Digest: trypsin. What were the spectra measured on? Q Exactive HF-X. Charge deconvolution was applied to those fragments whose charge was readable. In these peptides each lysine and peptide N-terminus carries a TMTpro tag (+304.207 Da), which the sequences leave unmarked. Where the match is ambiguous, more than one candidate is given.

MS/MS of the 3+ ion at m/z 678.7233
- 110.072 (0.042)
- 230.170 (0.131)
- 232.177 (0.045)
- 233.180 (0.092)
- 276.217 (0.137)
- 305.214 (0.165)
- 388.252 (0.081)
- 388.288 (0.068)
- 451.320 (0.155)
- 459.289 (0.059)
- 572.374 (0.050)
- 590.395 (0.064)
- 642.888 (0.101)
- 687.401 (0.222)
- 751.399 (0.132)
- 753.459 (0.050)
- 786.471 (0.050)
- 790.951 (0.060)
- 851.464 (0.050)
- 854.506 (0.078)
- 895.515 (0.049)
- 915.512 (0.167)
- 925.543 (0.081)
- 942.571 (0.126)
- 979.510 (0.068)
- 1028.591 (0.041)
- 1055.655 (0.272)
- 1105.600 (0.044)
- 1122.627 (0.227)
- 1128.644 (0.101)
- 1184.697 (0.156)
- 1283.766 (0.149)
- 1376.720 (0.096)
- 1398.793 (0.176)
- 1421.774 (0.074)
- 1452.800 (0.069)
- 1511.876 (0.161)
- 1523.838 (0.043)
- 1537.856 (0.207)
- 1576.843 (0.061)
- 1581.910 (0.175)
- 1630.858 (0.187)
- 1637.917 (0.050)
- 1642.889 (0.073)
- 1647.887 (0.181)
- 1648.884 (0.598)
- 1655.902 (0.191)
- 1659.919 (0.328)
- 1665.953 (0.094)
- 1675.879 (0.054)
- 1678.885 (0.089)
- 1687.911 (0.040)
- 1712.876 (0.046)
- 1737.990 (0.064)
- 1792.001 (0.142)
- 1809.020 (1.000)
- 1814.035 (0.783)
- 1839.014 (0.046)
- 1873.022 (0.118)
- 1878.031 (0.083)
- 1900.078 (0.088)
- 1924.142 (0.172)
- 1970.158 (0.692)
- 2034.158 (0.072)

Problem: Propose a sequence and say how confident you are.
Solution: M[Oxidation]ALDVEIATYRK
Conf.: 0.99

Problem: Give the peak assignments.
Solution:
305.214	intact tag
451.320	y1
459.289	b2-CH4SO
572.374	b3-CH4SO
590.395	y2-NH3
687.401	b4-CH4SO
751.399	b4
753.459	y3-NH3
786.471	b5-CH4SO
854.506	y4-NH3
915.512	b6-CH4SO
925.543	y5-NH3
942.571	y5
979.510	b6
1028.591	b7-CH4SO
1055.655	y6
1184.697	y7
1283.766	y8
1398.793	y9
1511.876	y10
2034.158	precursor

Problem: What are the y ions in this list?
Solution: y1, y5, y6, y7, y8, y9 and y10.

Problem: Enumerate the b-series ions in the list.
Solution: b4 and b6.